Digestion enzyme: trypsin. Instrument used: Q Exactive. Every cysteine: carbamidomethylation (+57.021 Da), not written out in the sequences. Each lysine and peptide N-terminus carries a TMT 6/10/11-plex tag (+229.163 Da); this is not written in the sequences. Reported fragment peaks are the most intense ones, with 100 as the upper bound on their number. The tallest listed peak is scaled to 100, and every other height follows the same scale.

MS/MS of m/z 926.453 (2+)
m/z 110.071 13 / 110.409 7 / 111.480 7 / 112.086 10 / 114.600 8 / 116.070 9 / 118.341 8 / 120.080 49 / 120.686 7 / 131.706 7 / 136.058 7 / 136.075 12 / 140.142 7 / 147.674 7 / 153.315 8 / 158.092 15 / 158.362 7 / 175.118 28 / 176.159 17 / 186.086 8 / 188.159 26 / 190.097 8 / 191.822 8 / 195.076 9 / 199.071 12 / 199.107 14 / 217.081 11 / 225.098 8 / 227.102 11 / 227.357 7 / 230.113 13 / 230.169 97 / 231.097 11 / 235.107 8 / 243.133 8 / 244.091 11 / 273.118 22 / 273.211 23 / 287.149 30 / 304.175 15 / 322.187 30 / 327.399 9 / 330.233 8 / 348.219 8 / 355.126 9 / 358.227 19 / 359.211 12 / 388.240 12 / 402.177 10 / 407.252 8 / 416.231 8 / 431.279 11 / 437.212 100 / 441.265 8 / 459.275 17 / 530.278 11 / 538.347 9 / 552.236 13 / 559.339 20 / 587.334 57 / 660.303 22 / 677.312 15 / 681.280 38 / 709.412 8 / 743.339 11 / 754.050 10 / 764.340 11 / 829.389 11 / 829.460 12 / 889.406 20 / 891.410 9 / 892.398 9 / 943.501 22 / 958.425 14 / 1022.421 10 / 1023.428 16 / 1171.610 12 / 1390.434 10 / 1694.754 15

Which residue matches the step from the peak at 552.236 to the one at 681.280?
The separation is 129.044, consistent with glutamate (E) at residue mass 129.043.

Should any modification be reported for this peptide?
No reportable modification.

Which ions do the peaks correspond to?
112.086 immonium R-NH3; 120.080 immonium F; 230.169 whole tag; 273.118 y2-NH3; 273.211 a1; 330.233 a2; 358.227 b2; 431.279 a3; 437.212 y3; 441.265 b3-H2O; 459.275 b3; 552.236 y4; 559.339 a4; 587.334 b4; 681.280 y5; 829.460 b6; 943.501 b7; 1023.428 y8; 1171.610 b9

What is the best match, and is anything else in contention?
AGTQIENIDEDFRD, probability 99%